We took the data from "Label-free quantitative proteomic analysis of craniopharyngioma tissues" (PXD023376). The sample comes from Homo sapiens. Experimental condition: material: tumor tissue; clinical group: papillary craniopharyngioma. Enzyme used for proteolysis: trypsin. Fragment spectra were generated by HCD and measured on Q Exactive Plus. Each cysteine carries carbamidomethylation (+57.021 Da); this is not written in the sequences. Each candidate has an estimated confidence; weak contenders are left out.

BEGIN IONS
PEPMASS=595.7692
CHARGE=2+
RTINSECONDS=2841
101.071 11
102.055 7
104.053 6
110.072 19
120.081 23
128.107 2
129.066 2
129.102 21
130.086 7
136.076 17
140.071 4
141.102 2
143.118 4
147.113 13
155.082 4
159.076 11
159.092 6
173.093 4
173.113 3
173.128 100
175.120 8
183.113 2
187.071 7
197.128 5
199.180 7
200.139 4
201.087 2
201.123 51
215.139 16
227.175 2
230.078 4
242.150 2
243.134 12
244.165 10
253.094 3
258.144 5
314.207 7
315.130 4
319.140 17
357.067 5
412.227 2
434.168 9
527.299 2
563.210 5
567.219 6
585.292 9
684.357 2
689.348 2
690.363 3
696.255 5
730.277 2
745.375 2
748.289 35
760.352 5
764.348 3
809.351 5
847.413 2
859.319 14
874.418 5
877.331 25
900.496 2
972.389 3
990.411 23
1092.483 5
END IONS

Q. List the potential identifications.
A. SLLEGQEDHY [near certain]

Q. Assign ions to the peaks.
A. {"y2": 319.140, "y3": 434.168, "y4": 563.210, "y6": 748.289, "y7": 877.331, "y8": 990.411, "b2": 201.123, "b3": 314.207, "y6-H2O": 730.277, "y7-H2O": 859.319, "b2-H2O": 183.113, "a2": 173.128, "int EG-CO": 159.076, "int EG": 187.071, "int LL-CO": 199.180, "int LE-CO": 215.139, "int LL": 227.175, "int LE": 243.134, "int DH": 253.094, "int EGQ": 315.130, "immonium Q": 101.071, "immonium E": 102.055, "immonium H": 110.072, "immonium Y": 136.076}

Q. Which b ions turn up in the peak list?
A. b2 and b3.

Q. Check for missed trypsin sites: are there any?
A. None present.

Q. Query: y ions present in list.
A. y2, y3, y4, y6, y7 and y8.

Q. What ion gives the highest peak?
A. Peak m/z 173.128 -> a2: the first 2 residues (SL), charge 1+, minus CO.